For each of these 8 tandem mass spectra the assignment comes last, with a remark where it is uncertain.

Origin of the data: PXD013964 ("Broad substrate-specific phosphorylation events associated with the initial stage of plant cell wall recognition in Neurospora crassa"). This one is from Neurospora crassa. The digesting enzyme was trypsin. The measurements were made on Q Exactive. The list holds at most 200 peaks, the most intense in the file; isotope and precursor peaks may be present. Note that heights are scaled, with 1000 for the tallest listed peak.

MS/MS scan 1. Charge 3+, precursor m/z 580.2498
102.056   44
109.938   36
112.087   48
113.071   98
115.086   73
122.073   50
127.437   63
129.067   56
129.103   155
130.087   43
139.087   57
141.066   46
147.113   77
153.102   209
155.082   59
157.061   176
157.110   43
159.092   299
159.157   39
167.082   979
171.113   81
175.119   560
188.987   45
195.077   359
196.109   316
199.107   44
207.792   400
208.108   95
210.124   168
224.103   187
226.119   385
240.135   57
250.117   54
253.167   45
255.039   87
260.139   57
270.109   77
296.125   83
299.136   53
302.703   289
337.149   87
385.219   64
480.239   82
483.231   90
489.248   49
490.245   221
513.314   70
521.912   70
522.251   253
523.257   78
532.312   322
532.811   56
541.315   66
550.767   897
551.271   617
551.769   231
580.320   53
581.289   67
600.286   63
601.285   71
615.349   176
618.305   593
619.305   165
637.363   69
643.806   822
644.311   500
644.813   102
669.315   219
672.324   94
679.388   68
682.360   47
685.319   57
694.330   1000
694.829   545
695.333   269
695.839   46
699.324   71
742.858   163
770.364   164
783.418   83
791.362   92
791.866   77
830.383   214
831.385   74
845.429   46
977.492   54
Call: SS(+79.97)PTWGGRPDQPMSR (leaning, 70%) or S(+79.97)SPTWGGRPDQPMSR (doubtful, 30%)
These differ only in where the modification sits.
From protein: Trehalose phosphate synthase (NCU00793, Q7SFT8); Organism: Neurospora crassa
Interpreted peaks, taking the likeliest candidate:
112.087 R-NH3 immonium
157.061 b2-H3PO4
157.110 y1-H2O
159.092 W immonium
171.113 internal PT-CO
175.119 y1
199.107 internal PT
226.119 internal QP
255.039 b2
490.245 y4
522.251 y9^2
550.767 y10^2
551.271 y10^2 13C
551.769 y10^2 13C2
618.305 y5
619.305 y5 13C
643.806 y11^2
644.311 y11^2 13C
644.813 y11^2 13C2
685.319 y12-H2O^2
694.330 y12^2
694.829 y12^2 13C
695.333 y12^2 13C2
695.839 y12^2 13C3
742.858 y13^2
830.383 y7
831.385 y7 13C

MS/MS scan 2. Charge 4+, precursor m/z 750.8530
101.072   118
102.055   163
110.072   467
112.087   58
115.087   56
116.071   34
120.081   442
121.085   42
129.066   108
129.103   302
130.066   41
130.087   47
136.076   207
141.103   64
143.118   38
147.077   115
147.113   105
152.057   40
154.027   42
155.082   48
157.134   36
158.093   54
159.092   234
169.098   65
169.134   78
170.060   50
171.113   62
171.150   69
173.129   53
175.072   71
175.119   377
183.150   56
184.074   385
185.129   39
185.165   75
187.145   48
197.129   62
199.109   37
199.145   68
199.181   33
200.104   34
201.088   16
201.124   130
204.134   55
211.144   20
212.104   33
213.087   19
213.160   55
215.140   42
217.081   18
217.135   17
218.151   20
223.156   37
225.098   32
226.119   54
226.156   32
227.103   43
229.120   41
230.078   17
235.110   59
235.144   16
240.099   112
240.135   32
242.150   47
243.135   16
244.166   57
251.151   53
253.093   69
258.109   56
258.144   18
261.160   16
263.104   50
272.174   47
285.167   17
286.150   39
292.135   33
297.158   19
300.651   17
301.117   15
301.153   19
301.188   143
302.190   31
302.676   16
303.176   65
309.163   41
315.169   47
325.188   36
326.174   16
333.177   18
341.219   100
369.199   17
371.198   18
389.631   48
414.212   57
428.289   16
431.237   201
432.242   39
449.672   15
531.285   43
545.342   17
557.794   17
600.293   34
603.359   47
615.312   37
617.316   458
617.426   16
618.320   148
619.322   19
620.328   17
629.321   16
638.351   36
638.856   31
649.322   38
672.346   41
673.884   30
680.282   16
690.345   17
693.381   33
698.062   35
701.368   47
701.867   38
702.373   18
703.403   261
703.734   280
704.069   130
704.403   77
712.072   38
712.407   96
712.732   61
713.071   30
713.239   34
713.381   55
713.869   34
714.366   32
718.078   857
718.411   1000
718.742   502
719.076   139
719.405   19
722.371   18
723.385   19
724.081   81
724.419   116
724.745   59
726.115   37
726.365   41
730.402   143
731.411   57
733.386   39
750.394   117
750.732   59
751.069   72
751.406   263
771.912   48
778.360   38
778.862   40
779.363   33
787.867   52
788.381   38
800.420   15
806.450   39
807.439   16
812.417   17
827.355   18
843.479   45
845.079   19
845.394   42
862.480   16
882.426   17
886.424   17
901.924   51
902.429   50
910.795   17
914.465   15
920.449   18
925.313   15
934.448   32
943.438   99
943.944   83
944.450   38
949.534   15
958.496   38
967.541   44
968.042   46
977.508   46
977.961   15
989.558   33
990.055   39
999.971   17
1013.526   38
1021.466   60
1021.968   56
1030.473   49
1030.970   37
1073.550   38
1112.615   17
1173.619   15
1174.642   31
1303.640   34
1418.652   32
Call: SST(+79.97)LDSARPLLSHHDTEDDLLWQQR (doubtful, 30%) or SSTLDS(+79.97)ARPLLSHHDTEDDLLWQQR (doubtful, 20%) or SSTLDSARPLLS(+79.97)HHDTEDDLLWQQR (doubtful, 15%) or SS(+79.97)TLDSARPLLSHHDTEDDLLWQQR (doubtful, 10%) or none of these (doubtful, 25%)
These differ only in where the modification sits.
Interpreted peaks, taking the likeliest candidate:
101.072 Q immonium
102.055 E immonium
110.072 H immonium
112.087 R-NH3 immonium
147.077 a2
158.093 y1-NH3
159.092 W immonium
175.072 b2
175.119 y1
258.109 b3-H3PO4
285.167 y2-H2O
286.150 y2-NH3
300.651 y4-NH3^2
303.176 y2
309.163 y4^2
371.198 b4-H3PO4
414.212 y3-NH3
431.237 y3
432.242 y3 13C
600.293 y4-NH3
617.316 y4
618.320 y4 13C
619.322 y4 13C2
713.381 y5-NH3
726.365 p-H3PO4^4
730.402 y5
731.411 y5 13C
778.360 y12^2
778.862 y12^2 13C
779.363 y12^2 13C2
843.479 y6
882.426 y22^3
958.496 y7
1030.473 b19-H3PO4^2
1030.970 b19-H3PO4^2 13C
1073.550 y8
1303.640 y10
1418.652 y11

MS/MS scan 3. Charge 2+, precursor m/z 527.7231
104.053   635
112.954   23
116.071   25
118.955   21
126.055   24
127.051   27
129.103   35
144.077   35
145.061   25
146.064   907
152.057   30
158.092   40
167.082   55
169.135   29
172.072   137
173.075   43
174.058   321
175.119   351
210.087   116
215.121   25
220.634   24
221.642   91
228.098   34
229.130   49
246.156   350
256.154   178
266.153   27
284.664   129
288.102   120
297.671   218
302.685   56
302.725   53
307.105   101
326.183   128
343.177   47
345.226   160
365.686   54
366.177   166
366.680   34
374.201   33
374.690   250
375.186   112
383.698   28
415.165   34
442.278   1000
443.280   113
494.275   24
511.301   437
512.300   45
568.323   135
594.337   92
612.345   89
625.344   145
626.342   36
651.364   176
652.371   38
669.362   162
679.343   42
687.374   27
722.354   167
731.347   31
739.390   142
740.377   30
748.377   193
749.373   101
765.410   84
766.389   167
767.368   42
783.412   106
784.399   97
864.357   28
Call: (+42.01)-MNGTS(+79.97)PVAR (confident, 98%)
Mods: acetylation on the N-terminus and phosphorylation on S5; Theoretical neutral mass: 1053.4314 Da; From protein: Pro-apoptotic serine protease nma111 (nma111, Q7S9D2); Organism: Neurospora crassa
Interpreted peaks:
104.053 M immonium
144.077 internal NG-CO
146.064 a1
158.092 y1-NH3
172.072 internal NG
173.075 internal NG 13C
174.058 b1
175.119 y1
221.642 y4^2
229.130 y2-NH3
246.156 y2
256.154 y5-H3PO4^2
288.102 b2
345.226 y3
442.278 y4
443.280 y4 13C
511.301 y5-H3PO4
512.300 y5-H3PO4 13C
612.345 y6-H3PO4
669.362 y7-H3PO4
783.412 y8-H3PO4
864.357 y8-NH3

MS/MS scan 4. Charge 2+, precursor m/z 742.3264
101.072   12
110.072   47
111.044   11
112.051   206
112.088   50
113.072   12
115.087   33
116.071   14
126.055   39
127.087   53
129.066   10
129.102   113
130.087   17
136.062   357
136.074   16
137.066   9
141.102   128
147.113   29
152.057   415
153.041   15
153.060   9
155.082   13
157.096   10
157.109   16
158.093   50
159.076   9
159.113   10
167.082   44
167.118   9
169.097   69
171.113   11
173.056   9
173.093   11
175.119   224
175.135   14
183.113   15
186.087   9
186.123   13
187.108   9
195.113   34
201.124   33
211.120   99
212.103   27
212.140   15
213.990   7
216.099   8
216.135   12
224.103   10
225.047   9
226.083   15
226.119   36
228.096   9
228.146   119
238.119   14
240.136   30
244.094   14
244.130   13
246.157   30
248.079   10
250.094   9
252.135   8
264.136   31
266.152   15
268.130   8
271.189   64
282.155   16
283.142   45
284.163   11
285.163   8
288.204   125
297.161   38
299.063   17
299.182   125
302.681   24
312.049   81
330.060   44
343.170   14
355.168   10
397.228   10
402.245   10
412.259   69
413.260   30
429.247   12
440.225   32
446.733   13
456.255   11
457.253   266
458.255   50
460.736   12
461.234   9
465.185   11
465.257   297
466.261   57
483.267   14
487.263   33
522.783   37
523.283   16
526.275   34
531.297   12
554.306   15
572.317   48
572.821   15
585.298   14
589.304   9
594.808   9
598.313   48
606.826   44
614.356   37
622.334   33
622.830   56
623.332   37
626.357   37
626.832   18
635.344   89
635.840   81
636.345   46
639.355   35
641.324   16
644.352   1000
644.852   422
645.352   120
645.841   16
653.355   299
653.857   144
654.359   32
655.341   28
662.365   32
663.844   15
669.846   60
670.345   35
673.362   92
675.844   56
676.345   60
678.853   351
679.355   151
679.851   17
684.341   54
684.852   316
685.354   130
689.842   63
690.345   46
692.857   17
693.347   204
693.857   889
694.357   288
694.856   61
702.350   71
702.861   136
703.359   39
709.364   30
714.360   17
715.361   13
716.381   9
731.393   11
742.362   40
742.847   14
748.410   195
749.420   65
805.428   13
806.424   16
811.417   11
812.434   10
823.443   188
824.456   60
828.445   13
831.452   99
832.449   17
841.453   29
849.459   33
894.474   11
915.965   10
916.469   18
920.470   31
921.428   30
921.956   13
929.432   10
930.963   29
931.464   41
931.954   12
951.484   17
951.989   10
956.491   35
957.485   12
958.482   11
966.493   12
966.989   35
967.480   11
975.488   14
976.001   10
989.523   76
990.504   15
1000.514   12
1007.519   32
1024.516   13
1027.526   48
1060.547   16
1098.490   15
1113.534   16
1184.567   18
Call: ARAPS(+79.97)PSLS(+79.97)PNAR (fairly confident, 95%)
Mods: phosphorylation on S5 and phosphorylation on S9; Theoretical neutral mass: 1482.6382 Da; From protein: mitogen-activated protein kinase (mik-1, V5ILP2); Organism: Neurospora crassa
Interpreted peaks:
112.088 R-NH3 immonium
157.109 y1-H2O
158.093 y1-NH3
175.119 y1
211.120 b2-NH3
228.146 b2
246.157 y2
271.189 a3
282.155 b3-NH3
283.142 internal PNA
299.182 b3
343.170 y3-NH3
440.225 y4-NH3
457.253 y4
458.255 y4 13C
465.257 b5-H3PO4
466.261 b5-H3PO4 13C
526.275 y5-H3PO4
639.355 y6-H3PO4
693.347 p-H3PO4^2
823.443 y8-H3PO4
921.428 y8
929.432 b9-H3PO4

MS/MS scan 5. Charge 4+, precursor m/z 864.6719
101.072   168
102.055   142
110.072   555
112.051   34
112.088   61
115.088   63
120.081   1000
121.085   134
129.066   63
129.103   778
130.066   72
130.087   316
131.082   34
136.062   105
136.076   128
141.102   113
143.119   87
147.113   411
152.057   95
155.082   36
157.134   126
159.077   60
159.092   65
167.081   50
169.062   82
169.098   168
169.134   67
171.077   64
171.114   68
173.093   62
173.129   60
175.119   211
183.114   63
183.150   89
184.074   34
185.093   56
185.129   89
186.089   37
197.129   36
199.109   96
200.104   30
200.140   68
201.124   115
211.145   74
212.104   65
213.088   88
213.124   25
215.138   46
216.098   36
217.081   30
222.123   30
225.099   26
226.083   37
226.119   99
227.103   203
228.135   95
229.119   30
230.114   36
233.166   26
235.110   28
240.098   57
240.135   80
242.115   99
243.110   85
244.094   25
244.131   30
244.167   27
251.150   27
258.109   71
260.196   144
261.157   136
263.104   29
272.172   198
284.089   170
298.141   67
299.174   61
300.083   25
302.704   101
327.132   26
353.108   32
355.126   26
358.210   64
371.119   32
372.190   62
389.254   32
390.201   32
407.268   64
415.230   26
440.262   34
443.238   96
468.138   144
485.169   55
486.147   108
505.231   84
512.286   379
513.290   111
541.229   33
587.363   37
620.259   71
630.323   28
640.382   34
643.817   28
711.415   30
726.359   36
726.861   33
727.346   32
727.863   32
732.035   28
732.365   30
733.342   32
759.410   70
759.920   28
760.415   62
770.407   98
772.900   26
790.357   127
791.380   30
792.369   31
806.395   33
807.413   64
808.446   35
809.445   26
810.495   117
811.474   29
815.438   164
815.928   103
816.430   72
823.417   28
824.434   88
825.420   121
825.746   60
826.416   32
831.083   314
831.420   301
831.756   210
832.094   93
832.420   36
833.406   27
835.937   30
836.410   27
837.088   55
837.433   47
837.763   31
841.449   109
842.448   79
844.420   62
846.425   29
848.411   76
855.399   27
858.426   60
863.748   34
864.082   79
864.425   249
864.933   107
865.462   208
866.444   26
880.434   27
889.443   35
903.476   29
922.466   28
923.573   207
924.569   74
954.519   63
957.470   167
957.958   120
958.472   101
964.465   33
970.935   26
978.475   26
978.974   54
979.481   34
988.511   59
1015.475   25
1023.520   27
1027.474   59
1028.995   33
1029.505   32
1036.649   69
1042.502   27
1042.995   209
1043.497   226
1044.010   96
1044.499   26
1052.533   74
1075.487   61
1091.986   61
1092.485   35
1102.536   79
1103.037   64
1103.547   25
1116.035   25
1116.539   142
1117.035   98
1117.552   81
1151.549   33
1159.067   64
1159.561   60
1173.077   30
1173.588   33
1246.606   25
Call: QGDSDFDTS(+79.97)PNASRPTTPAVASHLLVAKPGPGGK (tentative, 45%) or QGDSDFDTSPNASRPTT(+79.97)PAVASHLLVAKPGPGGK (doubtful, 20%) or QGDSDFDTSPNAS(+79.97)RPTTPAVASHLLVAKPGPGGK (doubtful, 5%) or QGDSDFDT(+79.97)SPNASRPTTPAVASHLLVAKPGPGGK (doubtful, 5%) or none of these (doubtful, 25%)
These differ only in where the modification sits.
Interpreted peaks, taking the likeliest candidate:
101.072 a1
110.072 H immonium
112.088 R-NH3 immonium
120.081 F immonium
121.085 F immonium 13C
129.103 y1-H2O
130.087 y1-NH3
131.082 y3^2
147.113 y1
169.062 b2-NH3
186.089 b2
212.104 internal GPG
244.131 y3-NH3
261.157 y3
284.089 b3-NH3
358.210 y4
371.119 b4-NH3
415.230 y5
485.169 b5-H2O
486.147 b5-NH3
512.286 y6
513.290 y6 13C
587.363 y12^2
640.382 y7
711.415 y8
810.495 y9
923.573 y10
924.569 y10 13C
1023.520 y30^3
1036.649 y11
1052.533 y31^3

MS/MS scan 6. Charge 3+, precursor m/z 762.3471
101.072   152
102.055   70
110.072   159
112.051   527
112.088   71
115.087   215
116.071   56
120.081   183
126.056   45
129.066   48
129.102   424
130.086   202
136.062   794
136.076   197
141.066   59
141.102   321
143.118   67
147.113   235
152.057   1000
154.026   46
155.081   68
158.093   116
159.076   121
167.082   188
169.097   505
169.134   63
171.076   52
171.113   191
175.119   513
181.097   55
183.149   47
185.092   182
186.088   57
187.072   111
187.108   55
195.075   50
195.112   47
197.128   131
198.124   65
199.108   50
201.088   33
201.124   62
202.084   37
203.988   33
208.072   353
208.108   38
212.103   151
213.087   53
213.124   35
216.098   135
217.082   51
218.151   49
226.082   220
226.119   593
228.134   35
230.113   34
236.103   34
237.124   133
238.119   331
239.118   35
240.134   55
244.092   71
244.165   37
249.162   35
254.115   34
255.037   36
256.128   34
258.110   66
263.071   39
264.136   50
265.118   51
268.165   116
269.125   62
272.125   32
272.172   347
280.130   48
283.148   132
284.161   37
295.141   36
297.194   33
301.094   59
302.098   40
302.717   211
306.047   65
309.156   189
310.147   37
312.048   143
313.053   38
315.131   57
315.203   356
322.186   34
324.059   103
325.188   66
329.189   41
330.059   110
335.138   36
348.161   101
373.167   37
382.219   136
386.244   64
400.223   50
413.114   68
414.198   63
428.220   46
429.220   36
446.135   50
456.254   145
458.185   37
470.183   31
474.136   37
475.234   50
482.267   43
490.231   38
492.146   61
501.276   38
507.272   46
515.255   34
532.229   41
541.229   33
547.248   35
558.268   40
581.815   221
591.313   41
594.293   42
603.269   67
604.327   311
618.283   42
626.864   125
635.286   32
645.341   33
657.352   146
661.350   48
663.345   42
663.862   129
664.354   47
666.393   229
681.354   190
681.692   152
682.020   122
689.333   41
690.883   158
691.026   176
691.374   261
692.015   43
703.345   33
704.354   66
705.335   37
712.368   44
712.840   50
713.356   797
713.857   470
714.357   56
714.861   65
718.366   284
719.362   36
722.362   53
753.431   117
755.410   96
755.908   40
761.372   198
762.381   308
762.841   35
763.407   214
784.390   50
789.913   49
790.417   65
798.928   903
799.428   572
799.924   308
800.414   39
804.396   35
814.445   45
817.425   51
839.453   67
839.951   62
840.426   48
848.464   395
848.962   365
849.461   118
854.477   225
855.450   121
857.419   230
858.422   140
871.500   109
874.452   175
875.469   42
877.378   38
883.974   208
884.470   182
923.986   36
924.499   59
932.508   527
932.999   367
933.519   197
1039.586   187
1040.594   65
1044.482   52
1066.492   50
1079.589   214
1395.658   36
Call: S(+79.97)SS(+79.97)PAVSEQGRPAPINTTLGR (tentative, 50%) or SS(+79.97)S(+79.97)PAVSEQGRPAPINTTLGR (doubtful, 35%) or S(+79.97)S(+79.97)SPAVSEQGRPAPINTTLGR (doubtful, 15%)
These differ only in where the modification sits.
From protein: Uncharacterized protein (NCU04661, Q7S3B3); Organism: Neurospora crassa
Interpreted peaks, taking the likeliest candidate:
101.072 Q immonium
102.055 E immonium
112.088 R-NH3 immonium
158.093 y1-NH3
175.119 y1
255.037 b2
268.165 internal PAV
315.131 internal EQG
322.186 y6-H2O^2
324.059 b3-H3PO4
325.188 internal PIN
382.219 internal GRPA
492.146 b5-H3PO4
626.864 y12^2
661.350 y6
690.883 y13^2
755.410 y14^2
755.908 y14^2 13C
789.913 y15-H2O^2
790.417 y15-NH3^2
798.928 y15^2
799.428 y15^2 13C
799.924 y15^2 13C2
839.453 y16-H2O^2
839.951 y16-H2O^2 13C
848.464 y16^2
848.962 y16^2 13C
849.461 y16^2 13C2
854.477 y8-NH3
871.500 y8
875.469 y17-NH3^2
883.974 y17^2
884.470 y17^2 13C
923.986 y18-NH3^2
932.508 y18^2
1039.586 y10
1040.594 y10 13C

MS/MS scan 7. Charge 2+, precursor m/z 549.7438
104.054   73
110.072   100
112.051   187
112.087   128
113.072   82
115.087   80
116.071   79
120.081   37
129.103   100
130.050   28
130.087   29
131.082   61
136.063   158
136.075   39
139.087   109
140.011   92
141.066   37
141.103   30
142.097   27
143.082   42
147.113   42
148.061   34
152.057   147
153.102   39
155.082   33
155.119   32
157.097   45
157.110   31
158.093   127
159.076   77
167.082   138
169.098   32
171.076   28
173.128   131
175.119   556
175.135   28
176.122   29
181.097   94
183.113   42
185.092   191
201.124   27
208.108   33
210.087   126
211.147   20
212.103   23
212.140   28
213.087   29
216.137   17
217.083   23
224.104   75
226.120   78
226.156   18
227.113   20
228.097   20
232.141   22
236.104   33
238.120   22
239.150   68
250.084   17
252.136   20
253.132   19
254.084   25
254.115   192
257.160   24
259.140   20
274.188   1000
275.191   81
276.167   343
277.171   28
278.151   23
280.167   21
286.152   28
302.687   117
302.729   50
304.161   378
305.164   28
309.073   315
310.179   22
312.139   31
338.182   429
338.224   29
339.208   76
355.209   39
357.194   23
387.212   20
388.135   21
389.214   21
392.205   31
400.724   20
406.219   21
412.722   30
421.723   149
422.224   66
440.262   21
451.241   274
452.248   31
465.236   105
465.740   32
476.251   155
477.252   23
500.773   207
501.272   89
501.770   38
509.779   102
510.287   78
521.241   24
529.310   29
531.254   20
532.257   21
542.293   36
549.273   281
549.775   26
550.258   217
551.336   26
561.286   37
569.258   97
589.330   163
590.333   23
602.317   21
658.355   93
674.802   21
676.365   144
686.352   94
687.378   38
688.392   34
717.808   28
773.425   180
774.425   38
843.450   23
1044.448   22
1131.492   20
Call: ASS(+79.97)PSLSDVR (confident, 99%)
Mods: phosphorylation on S3; Theoretical neutral mass: 1097.4754 Da; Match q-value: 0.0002; From protein: Nuclear protein Es2 (NCU03822, Q1K7F3); Organism: Neurospora crassa
Interpreted peaks:
112.087 R-NH3 immonium
131.082 a2
141.066 b2-H2O
157.110 y1-H2O
158.093 y1-NH3
159.076 b2
175.119 y1
176.122 y1 13C
228.097 b3-H3PO4
257.160 y2-NH3
274.188 y2
275.191 y2 13C
387.212 y7^2
389.214 y3
421.723 y8-H3PO4^2
422.224 y8-H3PO4^2 13C
465.236 y9-H3PO4^2
465.740 y9-H3PO4^2 13C
476.251 y4
477.252 y4 13C
589.330 y5
590.333 y5 13C
658.355 y6-H2O
676.365 y6
773.425 y7
774.425 y7 13C

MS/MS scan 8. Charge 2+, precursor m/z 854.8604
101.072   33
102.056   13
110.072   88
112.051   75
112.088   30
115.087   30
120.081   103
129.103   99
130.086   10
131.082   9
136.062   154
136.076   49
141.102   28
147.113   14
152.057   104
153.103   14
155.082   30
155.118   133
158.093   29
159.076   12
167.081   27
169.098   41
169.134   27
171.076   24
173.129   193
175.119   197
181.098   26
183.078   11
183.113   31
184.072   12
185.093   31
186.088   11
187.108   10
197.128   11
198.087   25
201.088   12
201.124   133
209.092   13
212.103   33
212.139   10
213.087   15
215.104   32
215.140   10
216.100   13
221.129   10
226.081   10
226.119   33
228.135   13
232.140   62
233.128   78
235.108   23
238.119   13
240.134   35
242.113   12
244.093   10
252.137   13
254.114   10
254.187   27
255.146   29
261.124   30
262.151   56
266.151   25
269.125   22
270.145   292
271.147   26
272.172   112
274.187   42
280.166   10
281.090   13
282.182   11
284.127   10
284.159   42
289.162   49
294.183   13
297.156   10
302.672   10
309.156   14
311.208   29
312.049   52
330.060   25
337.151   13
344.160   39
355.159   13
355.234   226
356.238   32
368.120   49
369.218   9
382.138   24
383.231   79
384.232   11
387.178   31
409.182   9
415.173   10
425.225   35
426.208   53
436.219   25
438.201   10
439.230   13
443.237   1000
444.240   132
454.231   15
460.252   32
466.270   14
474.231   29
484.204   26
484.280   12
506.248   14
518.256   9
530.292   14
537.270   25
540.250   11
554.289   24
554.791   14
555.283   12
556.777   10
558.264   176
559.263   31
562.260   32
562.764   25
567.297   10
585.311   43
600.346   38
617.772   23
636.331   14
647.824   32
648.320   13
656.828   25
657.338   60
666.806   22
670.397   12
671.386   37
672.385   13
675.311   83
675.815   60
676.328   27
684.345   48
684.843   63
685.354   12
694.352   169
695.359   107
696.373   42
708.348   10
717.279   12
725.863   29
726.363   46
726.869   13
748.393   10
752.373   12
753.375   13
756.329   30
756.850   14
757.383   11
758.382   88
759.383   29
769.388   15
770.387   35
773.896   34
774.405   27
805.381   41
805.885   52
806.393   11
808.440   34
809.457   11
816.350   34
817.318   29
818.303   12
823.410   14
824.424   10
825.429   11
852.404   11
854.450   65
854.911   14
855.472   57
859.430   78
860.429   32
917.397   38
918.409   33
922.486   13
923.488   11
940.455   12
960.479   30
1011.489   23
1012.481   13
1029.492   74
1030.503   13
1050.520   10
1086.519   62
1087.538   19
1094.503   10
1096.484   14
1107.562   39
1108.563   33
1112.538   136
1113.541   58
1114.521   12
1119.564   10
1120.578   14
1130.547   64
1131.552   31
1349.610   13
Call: TVS(+79.97)ITS(+79.97)TTTVDPNGR (fairly confident, 85%) or TVS(+79.97)IT(+79.97)STTTVDPNGR (doubtful, 10%)
These differ only in where the modification sits.
Mods: phosphorylation on S3 and phosphorylation on S6; Theoretical neutral mass: 1707.7118 Da; From protein: Rho guanyl nucleotide exchange factor (rgf1, Q7SHY5); Organism: Neurospora crassa
Interpreted peaks, taking the likeliest candidate:
112.088 R-NH3 immonium
158.093 y1-NH3
173.129 a2
175.119 y1
183.113 b2-H2O
185.093 internal DP-CO
187.108 internal VD-CO
197.128 internal IT-H2O
201.124 b2
212.103 internal PN
213.087 internal DP
215.104 internal VD
215.140 internal IT
232.140 y2
269.125 internal PNG
270.145 b3-H3PO4
271.147 b3-H3PO4 13C
281.090 internal S(+79.97)I
368.120 b3
382.138 internal S(+79.97)IT
383.231 b4-H3PO4
384.232 b4-H3PO4 13C
425.225 y4-H2O
426.208 y4-NH3
443.237 y4
444.240 y4 13C
484.280 b5-H3PO4
540.250 y5-H2O
558.264 y5
559.263 y5 13C
657.338 y6
758.382 y7
759.383 y7 13C
805.885 p-H3PO4^2
806.393 p-H3PO4^2 13C
859.430 y8
860.429 y8 13C
960.479 y9
1029.492 y10-H3PO4
1030.503 y10-H3PO4 13C
1130.547 y11-H3PO4
1131.552 y11-H3PO4 13C